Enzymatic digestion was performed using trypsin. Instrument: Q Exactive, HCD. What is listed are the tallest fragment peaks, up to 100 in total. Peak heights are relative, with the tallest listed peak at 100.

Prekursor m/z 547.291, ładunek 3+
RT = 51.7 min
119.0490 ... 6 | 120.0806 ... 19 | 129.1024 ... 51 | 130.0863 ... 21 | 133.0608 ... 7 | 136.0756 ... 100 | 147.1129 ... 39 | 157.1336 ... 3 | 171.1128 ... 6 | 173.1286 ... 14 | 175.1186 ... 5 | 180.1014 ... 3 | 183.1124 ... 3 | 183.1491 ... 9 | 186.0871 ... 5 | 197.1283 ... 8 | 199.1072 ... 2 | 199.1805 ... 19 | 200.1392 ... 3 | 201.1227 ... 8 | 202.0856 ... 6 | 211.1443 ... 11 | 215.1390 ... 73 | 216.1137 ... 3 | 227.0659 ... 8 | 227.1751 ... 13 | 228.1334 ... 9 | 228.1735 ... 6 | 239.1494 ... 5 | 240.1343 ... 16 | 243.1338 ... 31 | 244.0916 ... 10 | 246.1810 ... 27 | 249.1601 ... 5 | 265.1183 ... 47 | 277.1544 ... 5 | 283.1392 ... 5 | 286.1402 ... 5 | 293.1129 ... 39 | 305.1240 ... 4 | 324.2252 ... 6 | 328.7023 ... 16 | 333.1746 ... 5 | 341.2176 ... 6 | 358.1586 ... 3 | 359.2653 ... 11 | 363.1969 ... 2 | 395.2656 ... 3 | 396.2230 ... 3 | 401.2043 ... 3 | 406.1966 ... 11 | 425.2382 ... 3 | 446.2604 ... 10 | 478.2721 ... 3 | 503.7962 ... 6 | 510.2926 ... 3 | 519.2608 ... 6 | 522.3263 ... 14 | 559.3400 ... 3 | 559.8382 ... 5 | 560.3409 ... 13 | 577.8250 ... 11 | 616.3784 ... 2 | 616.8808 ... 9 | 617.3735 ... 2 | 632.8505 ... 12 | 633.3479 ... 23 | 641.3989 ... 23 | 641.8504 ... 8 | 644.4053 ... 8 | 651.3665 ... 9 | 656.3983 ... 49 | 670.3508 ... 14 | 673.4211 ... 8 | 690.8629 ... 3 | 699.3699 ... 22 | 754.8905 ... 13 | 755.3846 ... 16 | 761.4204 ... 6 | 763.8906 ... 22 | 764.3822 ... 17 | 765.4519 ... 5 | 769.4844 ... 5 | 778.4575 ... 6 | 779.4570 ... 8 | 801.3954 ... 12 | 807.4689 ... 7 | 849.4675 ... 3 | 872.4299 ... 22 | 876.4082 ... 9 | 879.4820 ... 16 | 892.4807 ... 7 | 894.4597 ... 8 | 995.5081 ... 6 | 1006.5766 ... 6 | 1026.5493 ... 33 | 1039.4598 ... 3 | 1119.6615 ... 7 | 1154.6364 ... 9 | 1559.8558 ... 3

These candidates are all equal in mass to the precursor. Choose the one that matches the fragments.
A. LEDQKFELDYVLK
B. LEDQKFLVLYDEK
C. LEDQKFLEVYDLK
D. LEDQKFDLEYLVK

Candidate D. The b and y ions that match come to 12 for A, 10 for B, 10 for C and 15 for D.

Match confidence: 0.99
Assignments: immonium F (120.08), y1-H2O (129.10), y1-NH3 (130.09), immonium Y (136.08), y1 (147.11), a2 (215.14), b2 (243.13), int DQ (244.09), y2 (246.18), int YL-CO (249.16), int EY-CO (265.12), int YL (277.15), int EY (293.11), b3 (358.16), y3 (359.27), int LEY (406.20), y4 (522.33), y9++ (577.83), y10-H2O++ (632.85), y10-NH3++ (633.35), y10++ (641.85), y5 (651.37), y11++ (699.37), y12-H2O++ (754.89), y12++ (763.89), b7 (876.41), y7 (879.48), y8 (1026.55), y9 (1154.64)